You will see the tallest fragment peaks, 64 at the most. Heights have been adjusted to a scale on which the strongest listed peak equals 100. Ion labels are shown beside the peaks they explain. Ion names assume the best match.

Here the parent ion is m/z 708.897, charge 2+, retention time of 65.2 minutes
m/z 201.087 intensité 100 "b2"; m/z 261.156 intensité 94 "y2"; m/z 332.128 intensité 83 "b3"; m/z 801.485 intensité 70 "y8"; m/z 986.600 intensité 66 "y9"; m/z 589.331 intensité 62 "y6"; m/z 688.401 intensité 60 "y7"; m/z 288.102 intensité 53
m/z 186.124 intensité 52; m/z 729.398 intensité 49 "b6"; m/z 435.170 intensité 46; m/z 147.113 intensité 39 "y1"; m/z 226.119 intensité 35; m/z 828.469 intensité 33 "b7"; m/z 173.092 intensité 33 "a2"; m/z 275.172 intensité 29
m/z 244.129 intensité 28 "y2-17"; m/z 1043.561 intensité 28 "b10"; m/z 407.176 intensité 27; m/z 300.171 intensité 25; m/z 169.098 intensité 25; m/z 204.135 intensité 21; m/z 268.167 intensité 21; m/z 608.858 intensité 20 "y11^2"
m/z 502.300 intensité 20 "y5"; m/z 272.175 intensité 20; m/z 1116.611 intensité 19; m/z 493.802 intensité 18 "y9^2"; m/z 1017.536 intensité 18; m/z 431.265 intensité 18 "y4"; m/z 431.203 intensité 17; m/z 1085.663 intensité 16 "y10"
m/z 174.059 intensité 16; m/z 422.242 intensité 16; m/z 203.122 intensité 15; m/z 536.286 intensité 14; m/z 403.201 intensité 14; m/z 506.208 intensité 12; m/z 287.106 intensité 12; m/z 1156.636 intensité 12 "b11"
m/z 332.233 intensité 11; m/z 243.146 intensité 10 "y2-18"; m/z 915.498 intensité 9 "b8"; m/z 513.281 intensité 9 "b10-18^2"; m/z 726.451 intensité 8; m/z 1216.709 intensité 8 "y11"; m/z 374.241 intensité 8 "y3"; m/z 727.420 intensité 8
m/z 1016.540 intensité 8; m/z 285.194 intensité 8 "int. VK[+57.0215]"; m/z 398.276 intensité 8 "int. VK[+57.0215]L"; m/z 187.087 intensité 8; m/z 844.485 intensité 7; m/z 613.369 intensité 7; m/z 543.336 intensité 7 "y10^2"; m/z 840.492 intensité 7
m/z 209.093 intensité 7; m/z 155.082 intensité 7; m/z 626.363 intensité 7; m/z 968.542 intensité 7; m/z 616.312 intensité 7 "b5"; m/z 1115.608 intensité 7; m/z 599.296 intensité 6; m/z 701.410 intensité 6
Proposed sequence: AEMVK[+57.0215]LVSAGINK
Chance of being right: 0.90
PTMs: carbamidomethylation on K5; Molecular formula: C61H109N17O19S; Explained intensity: 60%; Bonds covered: 11 of 12; Observed mass: 1415.779 Da

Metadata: The material is from Bombyx mori. Conditions of this sample: material: whole animal; time: egg, freshly laid (white); stage: egg. Digestion was done with trypsin. Acquisition: HCD on Orbitrap Exploris 480.